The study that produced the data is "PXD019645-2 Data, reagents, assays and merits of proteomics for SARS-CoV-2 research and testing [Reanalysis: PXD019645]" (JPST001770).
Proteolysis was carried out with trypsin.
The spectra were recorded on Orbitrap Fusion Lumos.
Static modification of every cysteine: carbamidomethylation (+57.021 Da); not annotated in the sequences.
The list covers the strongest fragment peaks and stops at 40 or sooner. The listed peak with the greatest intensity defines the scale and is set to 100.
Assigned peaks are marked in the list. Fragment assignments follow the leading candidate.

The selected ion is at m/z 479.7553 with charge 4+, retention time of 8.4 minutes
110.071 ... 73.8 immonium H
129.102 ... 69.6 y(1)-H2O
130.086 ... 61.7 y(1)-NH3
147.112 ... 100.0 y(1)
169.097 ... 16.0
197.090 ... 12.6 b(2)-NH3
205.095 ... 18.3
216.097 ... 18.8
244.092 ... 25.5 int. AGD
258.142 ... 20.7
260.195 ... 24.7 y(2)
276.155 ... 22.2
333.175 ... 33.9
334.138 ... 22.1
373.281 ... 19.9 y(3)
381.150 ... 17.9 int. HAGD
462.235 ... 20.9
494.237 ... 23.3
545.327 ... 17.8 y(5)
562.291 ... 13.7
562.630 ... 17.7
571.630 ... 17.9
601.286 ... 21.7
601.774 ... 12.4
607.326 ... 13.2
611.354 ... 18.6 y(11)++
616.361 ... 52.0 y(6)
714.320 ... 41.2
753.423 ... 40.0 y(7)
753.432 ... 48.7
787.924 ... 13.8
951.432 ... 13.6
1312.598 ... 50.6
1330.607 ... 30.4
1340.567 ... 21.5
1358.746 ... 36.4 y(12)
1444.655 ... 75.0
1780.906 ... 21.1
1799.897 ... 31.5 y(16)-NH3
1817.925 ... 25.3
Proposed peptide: VNENTHNLQIHAGDILK - confident
Explained intensity: 49% | Measured neutral mass: 1914.992 Da | Order not shown by the fragments: V1-T5, N7-I10, G13-D14